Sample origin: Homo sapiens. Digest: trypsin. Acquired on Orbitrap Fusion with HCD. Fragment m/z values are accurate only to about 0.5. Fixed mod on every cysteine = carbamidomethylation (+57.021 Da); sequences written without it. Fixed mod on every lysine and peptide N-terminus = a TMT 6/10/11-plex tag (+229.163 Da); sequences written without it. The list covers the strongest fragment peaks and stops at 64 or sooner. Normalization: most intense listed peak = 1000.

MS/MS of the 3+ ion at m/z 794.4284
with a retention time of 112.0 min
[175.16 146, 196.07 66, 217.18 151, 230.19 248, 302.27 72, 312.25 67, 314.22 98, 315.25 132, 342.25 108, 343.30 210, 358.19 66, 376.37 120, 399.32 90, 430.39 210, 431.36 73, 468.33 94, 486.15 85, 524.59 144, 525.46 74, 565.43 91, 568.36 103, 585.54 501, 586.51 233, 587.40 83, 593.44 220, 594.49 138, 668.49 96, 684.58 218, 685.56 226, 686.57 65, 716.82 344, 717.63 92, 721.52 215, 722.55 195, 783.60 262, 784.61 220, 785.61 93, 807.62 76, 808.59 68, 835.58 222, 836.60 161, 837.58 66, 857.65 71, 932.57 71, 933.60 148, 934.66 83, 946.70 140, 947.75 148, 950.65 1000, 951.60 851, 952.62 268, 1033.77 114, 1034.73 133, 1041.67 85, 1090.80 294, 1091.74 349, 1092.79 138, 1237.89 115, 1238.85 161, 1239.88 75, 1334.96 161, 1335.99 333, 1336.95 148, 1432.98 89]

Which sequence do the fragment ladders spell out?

The neutral mass calculated from the precursor m/z 794.4284 and charge 3+ is 2380.263 Da.

y ions read from the C-terminal end; the starting point is water plus a proton (19.018):
y1 175.16: +156.14 = R
y? 585.54: +410.38 = residues not identified by this step
y? 684.58: +99.04 = V
y? 783.60: +99.02 = V
y? 946.70: +163.10 = Y
y? 1033.77: +87.07 = S
y? 1090.80: +57.03 = G
y? 1237.89: +147.09 = F
y? 1334.96: +97.07 = P
Remaining mass between the last y ion and MH+: 1046.31 = residues not identified by this step

The b ions, taken from the N-terminus, build up from a proton (1.007):
b1 343.30: +342.29 = L/I with the terminal +229.16
b2 430.39: +87.09 = S
b3 593.44: +163.05 = Y
b4 721.52: +128.08 = Q
b5 835.58: +114.06 = N
b6 950.65: +115.07 = D

Given the precursor mass, the b ion at 950.65 and the y ion at 1334.96 break bonds that are 96.67 apart: P

These steps get as far as LSYQNDPPFGSYVV<gap 410.38>R, leaving the gaps open. Each L may be isoleucine.

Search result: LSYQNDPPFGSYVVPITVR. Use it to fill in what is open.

PITV accounts for the 410.38 gap (calc. 410.253).
The peptide's calculated mass is 2380.263 Da.

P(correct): 99%
Annotation: 950.65 is b6; 585.54 is y5; 716.82 is y13²⁺; 1090.80 is y10; 783.60 is y7; 586.51 is y5 isotope; 835.58 is b5; 593.44 is b3; 684.58 is y6; 721.52 is b4; 343.30 is b1; 430.39 is b2; 1334.96 is y12; 933.60 is b6-NH3; 947.75 is b15²⁺; 175.16 is y1; 946.70 is y8; 1237.89 is y11; 1033.77 is y9; 568.36 is y5-NH3; 565.43 is a3; 934.66 is b6-NH3 isotope; 807.62 is a5; 431.36 is b2 isotope; 932.57 is b6-H2O; 358.19 is y3-NH3